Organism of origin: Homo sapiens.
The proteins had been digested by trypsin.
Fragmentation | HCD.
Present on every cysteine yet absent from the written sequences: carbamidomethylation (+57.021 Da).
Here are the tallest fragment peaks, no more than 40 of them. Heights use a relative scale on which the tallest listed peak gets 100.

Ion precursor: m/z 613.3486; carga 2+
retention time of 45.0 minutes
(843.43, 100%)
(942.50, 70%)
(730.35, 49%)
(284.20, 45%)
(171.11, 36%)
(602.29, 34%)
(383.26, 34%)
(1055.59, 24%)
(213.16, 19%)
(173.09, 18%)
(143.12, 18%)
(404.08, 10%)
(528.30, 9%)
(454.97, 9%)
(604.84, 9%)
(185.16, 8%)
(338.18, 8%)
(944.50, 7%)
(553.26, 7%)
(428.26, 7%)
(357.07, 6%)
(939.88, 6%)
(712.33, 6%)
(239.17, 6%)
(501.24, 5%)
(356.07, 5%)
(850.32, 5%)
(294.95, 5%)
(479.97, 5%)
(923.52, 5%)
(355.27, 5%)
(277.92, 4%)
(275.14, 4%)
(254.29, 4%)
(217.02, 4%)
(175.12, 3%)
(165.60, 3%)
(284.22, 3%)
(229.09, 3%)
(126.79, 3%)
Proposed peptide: AVIVIQTYYR
Est. probability: 99%
Modifications: none; Elemental formula: C58H92N14O15; Explained intensity: 78%; Protein match: IQ motif and ubiquitin-like domain-containing protein (IQUB, Q8NA54); Location: 341-350; Organism: Homo sapiens; Precursor neutral mass: 1224.683 Da
Peak assignments: 143.12 [a2]; 171.11 [b2]; 175.12 [y1]; 185.16 [VI-CO internal]; 213.16 [VI internal]; 284.20 [b3]; 338.18 [y2]; 383.26 [b4]; 501.24 [y3]; 528.30 [y8^2]; 602.29 [y4]; 604.84 [precursor-NH3^2]; 712.33 [y5-H2O]; 730.35 [y5]; 843.43 [y6]; 942.50 [y7]; 1055.59 [y8]